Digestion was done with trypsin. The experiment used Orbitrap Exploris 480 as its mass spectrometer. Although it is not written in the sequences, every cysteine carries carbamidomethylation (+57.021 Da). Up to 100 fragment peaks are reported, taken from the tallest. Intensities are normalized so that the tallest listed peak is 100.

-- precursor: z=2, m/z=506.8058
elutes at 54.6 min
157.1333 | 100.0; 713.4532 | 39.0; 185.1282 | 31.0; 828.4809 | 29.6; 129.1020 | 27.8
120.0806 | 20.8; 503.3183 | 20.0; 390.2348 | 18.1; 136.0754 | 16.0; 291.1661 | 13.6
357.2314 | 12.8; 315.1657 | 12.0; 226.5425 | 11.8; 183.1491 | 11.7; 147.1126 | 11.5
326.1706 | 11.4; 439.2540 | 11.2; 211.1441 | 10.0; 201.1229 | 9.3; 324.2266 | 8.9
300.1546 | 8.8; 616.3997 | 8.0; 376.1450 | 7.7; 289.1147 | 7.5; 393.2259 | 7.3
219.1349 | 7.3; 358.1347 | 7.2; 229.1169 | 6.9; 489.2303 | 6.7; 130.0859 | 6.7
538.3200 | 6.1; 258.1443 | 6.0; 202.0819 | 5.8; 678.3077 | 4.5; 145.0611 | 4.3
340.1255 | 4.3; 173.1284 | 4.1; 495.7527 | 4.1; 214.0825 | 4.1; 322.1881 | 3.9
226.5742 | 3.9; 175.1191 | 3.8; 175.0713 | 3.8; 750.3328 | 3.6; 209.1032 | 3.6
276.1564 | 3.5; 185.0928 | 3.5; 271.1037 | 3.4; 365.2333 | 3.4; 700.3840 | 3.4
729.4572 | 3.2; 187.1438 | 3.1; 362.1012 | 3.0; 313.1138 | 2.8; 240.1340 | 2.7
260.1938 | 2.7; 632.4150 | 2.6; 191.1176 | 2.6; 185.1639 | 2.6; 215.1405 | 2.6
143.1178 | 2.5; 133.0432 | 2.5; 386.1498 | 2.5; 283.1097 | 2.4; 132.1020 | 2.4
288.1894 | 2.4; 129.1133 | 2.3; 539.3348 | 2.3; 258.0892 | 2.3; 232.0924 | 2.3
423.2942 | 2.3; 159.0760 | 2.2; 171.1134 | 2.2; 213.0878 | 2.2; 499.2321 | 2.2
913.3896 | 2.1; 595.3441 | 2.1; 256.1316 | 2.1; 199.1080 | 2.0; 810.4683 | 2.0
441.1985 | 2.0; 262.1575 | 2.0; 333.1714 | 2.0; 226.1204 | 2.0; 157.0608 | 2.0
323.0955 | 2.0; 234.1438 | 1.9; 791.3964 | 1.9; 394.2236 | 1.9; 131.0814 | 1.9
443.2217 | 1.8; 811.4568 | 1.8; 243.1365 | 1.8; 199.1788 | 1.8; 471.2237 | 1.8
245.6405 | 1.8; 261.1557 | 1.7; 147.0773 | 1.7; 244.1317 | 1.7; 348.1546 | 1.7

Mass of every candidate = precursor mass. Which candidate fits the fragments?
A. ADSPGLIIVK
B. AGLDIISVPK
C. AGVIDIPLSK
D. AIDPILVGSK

The answer is D. How many b and y ions match? 1 for A, 1 for B, 2 for C and 11 for D.

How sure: confident, 99%
Peaks accounted for:
mz,ion
129.1020,y1-H2O
130.0859,y1-NH3
145.0611,GS internal
147.1126,y1
157.1333,a2
183.1491,PI-CO internal
185.0928,DP-CO internal
185.1282,b2
201.1229,ID-CO internal
211.1441,PI internal
213.0878,DP internal
229.1169,ID internal
234.1438,y2
291.1661,y3
300.1546,b3
324.2266,PIL internal
326.1706,IDP internal
357.2314,y7²⁺
390.2348,y4
423.2942,PILV internal
439.2540,IDPI internal
503.3183,y5
616.3997,y6
713.4532,y7
810.4683,y8-H2O
811.4568,y8-NH3
828.4809,y8